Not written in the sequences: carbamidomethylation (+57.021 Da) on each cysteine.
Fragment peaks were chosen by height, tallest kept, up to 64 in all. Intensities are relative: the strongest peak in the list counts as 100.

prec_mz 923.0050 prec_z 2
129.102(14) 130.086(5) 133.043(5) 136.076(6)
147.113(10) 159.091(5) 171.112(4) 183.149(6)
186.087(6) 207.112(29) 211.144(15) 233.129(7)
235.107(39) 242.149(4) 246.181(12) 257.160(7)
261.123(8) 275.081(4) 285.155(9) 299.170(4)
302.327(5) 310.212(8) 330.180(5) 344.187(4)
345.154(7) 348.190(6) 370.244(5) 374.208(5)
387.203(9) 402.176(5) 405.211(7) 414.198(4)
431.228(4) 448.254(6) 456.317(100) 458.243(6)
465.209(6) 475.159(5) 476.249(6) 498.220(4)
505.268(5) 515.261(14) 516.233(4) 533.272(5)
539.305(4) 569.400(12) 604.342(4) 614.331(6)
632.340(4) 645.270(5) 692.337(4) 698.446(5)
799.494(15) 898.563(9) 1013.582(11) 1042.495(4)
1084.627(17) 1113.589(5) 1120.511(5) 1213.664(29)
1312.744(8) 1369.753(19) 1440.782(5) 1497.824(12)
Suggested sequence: SFIGAGVEADVTEIPLVK
Match probability: 99%
Lower-ranked matches: -
Molecular formula: C84H137N19O27
Calculated monoisotopic mass: 1843.9931 Da
Precursor error: +1.3 ppm
Share of listed intensity explained: 79%
Bonds covered: 15 of 17
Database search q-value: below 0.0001
Order taken from the database: S1-F2, P15-L16
Peaks accounted for:
y1-H2O 129.102
y1-NH3 130.086
y1 147.113
int(IG) 171.112
int(IP-CO) 183.149
int(GAG) 186.087
a2 207.112
int(IP) 211.144
b2 235.107
int(IGA) 242.149
y2 246.181
int(GAGV) 285.155
int(IGAG) 299.170
int(PLV) 310.212
b3-H2O 330.180
b3 348.190
b4-H2O 387.203
b4 405.211
a5 448.254
y4 456.317
b5-H2O 458.243
b5 476.249
b6-H2O 515.261
b6 533.272
y5 569.400
a7 604.342
b7-H2O 614.331
b7 632.340
y6 698.446
y7 799.494
y8 898.563
y9 1013.582
y10 1084.627
y11 1213.664
y12 1312.744
y13 1369.753
y14 1440.782
y15 1497.824

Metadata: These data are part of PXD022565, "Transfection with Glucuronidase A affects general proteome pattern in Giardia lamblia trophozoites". Organism(s): Giardia duodenalis assemblage B. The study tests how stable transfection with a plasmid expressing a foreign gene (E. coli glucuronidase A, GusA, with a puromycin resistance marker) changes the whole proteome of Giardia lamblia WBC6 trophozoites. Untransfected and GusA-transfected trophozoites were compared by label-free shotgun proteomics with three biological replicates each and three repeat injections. The sample: strain: WBC6; material: trophozoites; genotype: wild type (untransfected); medium: modified TYI-S-33. Protease for the digest: trypsin. Instrument and fragmentation method: Q Exactive HF, HCD.